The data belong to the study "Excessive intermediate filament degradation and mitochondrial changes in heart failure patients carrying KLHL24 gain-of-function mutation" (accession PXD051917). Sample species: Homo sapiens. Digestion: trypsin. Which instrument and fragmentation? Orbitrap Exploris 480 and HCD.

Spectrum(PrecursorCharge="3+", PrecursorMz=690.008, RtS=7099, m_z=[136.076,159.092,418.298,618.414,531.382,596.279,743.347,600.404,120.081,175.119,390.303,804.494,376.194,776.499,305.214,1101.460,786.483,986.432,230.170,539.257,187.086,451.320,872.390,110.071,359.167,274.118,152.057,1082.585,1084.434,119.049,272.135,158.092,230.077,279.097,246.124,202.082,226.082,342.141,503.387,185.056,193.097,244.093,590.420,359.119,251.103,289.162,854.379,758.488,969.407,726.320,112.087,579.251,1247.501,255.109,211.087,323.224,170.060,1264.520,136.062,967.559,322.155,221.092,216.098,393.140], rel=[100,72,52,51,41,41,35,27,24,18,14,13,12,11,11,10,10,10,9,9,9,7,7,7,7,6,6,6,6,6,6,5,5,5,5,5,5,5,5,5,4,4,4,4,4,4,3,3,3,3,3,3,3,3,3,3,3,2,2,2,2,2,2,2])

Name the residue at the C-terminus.
Arginine, i.e. R.

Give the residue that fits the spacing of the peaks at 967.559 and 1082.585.
Delta = 115.026; match: aspartate (D) (residue mass 115.027).

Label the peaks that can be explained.
  112.09 imm. R-NH3
  120.08 imm. F
  136.08 imm. Y
  158.09 y1-NH3+
  159.09 imm. W
  175.12 y1+
  193.10 GY-CO internal
  202.08 SN internal
  216.10 NE-CO internal
  221.09 GY internal
  226.08 NE-H2O internal
  230.08 DN internal
  244.09 NE internal
  246.12 SW-CO internal
  251.10 YS internal
  272.14 y2-NH3+
  274.12 SW internal
  279.10 YD internal
  289.16 y2+
  305.21 intact tag
  359.12 DNE internal
  359.17 y3-NH3+
  376.19 y3+
  390.30 a1+
  393.14 YDN internal
  418.30 b1+
  503.39 a2+
  531.38 b2+
  539.26 y4+
  579.25 y5-NH3+
  590.42 a3+
  596.28 y5+
  600.40 b3-H2O+
  618.41 b3+
  726.32 y6-NH3+
  743.35 y6+
  776.50 a4+
  786.48 b4-H2O+
  804.49 b4+
  854.38 y7-H2O+
  872.39 y7+
  967.56 b5+
  969.41 y8-NH3+
  986.43 y8+
  1082.59 b6+
  1084.43 y9-NH3+
  1101.46 y9+
  1247.50 y10-NH3+
  1264.52 y10+

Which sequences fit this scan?
(+304.21)-LISWYDNEFGYSNR
P(correct): 99%